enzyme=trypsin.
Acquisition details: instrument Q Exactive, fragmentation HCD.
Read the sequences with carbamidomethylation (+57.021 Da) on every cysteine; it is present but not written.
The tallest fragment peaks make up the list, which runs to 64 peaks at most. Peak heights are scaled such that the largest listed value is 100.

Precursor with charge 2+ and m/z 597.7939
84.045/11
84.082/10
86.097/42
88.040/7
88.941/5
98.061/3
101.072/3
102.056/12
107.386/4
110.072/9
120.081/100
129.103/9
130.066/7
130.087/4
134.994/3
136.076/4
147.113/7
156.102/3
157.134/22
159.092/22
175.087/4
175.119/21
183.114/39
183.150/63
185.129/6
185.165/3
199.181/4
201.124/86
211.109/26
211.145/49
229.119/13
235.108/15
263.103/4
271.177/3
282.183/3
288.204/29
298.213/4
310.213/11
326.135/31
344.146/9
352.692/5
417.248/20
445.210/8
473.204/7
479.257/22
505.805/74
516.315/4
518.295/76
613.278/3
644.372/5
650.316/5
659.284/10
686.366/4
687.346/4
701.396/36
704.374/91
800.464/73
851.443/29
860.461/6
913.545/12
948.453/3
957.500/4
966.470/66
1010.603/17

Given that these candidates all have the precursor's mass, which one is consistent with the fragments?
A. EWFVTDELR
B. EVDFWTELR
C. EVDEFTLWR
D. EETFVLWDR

Answer: B
Matched b and y ions stand at 3 for A, 10 for B, 5 for C and 1 for D.

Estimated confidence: 0.99
Peaks accounted for:
- 175.119: y1
- 288.204: y2
- 417.248: y3
- 518.295: y4
- 704.374: y5
- 352.692: y5^2
- 851.443: y6
- 966.470: y7
- 229.119: b2
- 344.146: b3
- 271.177: y2-17
- 686.366: y5-18
- 687.346: y5-17
- 948.453: y7-18
- 211.109: b2-18
- 326.135: b3-18
- 473.204: b4-18
- 659.284: b5-18
- 102.056: a1
- 201.124: a2
- 235.108: internal DF-28
- 263.103: internal DF
- 84.045: Imm-E-18
- 86.097: Imm-L/I
- 88.040: Imm-D
- 120.081: Imm-F
- 159.092: Imm-W
Likely co-fragmented peptide: AIPIVGQVLER, 2+, precursor 597.86. Ions: b2 185.129, b3 282.183, y4 516.315, y5 644.372, y6 701.396, y7 800.464, y8 913.545, y9 1010.603